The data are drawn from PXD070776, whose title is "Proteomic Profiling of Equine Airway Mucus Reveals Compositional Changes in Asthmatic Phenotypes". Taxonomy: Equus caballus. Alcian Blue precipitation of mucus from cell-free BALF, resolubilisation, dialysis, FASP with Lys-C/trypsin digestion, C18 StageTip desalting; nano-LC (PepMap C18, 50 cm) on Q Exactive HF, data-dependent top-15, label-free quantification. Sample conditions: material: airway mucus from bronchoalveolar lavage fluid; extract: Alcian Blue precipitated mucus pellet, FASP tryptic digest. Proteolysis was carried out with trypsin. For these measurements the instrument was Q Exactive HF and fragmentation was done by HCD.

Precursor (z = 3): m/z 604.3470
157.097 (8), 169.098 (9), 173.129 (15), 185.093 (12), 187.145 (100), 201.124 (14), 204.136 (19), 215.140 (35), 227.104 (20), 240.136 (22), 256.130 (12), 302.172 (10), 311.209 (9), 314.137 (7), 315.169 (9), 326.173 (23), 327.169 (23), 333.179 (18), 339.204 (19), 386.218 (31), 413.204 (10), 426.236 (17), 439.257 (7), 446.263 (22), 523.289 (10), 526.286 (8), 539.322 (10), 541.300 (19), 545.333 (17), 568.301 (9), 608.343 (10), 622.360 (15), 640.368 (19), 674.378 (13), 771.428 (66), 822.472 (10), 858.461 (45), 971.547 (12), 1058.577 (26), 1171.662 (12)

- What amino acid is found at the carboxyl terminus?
  Lysine, written K.

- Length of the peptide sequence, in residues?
  Its length is 18 residues.

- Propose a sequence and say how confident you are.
  TLSPAAVLSLSPEVIEGK
Confidence in the match: 0.99

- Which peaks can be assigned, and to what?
  157.097 -> int SP-28, 169.098 -> int PA, 173.129 -> int LS-28, 185.093 -> int SP, 187.145 -> a2, 201.124 -> int LS, 204.136 -> y2, 215.140 -> b2, 227.104 -> int PE, 240.136 -> int PAA, 256.130 -> int SPA, 302.172 -> b3, 314.137 -> int SPE, 315.169 -> y3-18, 326.173 -> int PEV, 327.169 -> int SPAA, 333.179 -> y3, 339.204 -> int PAAV, 386.218 -> y7^2, 413.204 -> int SPEV, 439.257 -> int PEVI, 446.263 -> y4, 523.289 -> b6-18, 539.322 -> int PAAVLS, 541.300 -> b6, 545.333 -> y5, 568.301 -> int PEVIE, 622.360 -> b7-18, 640.368 -> b7, 674.378 -> y6, 771.428 -> y7, 822.472 -> b9-18, 858.461 -> y8, 971.547 -> y9, 1058.577 -> y10, 1171.662 -> y11

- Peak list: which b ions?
  b2, b3, b6 and b7.

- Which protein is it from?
  Lipid-binding serum glycoprotein N-terminal domain-containing protein (LOC106781244, F6TY91), residues 44 to 61 (shared; other genes: 1).